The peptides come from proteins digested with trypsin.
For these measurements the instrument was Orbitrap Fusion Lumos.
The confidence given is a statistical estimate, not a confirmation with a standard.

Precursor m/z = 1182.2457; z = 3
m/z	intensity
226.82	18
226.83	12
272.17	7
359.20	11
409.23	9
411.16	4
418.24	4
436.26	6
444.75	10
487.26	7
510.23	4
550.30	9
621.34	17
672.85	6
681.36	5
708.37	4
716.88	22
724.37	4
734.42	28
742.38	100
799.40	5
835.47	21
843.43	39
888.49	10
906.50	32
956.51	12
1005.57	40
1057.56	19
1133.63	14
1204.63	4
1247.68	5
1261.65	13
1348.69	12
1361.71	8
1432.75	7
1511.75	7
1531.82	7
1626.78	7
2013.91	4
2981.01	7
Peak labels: 272.17: y2, 359.20: y3, 487.26: y4, 742.38: y7, 843.43: y8, 956.51: y9, 1057.56: y10, 1204.63: y11, 1261.65: y12, 1348.69: y13, 1511.75: y14, 1626.78: y15, 2013.91: y19, 436.26: b1, 550.30: b2, 621.34: b3, 734.42: b4, 835.47: b5, 906.50: b6, 1005.57: b7, 1133.63: b8, 1247.68: b9, 1361.71: b10, 1432.75: b11, 1531.82: b12, 724.37: y7-H2O, 888.49: b6-H2O
Candidates: {"(+304.21)-MNALTAVQNNAVDSGQDYSGFTLTPSAQSPR": "99%"}
Mods: a TMTpro tag on the N-terminus
Formula: C144[13C]7H239N41[15N]2O53S
Theoretical neutral mass: 3543.7225 Da
Neutral mass: 3543.715 Da
Order not fixed by the main ion series: D13-Q16, P25-A27, P30-R31